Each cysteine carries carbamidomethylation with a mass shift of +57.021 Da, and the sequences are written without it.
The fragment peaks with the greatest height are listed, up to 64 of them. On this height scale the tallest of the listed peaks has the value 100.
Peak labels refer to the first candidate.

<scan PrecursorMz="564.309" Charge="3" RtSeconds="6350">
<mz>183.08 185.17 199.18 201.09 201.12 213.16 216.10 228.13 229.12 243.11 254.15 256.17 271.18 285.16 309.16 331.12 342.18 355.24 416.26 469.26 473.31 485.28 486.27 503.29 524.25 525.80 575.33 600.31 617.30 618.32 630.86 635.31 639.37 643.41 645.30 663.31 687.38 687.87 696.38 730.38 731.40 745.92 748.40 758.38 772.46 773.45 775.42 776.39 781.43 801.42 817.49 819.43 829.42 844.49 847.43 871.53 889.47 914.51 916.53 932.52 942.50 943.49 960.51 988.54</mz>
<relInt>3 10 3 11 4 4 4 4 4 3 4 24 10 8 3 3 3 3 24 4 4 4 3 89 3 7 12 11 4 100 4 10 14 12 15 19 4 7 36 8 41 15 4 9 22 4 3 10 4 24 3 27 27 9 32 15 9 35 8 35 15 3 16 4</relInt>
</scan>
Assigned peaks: no assignments
Top hit: no peptide assigned
Measured neutral mass: 1689.905 Da

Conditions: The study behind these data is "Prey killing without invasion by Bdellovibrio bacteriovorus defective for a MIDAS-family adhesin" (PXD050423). Sample details: organism: Escherichia coli prey with Bdellovibrio bacteriovorus predator; strain: B. bacteriovorus HD100 Δbd0875 on E. coli S17-1; material: empty bdelloplasts enriched by Percoll gradient; genotype: predator deletion of bd0875 (MIDAS adhesin). Peptides were generated by digestion with trypsin. Precursors were fragmented using HCD; instrument: Q Exactive.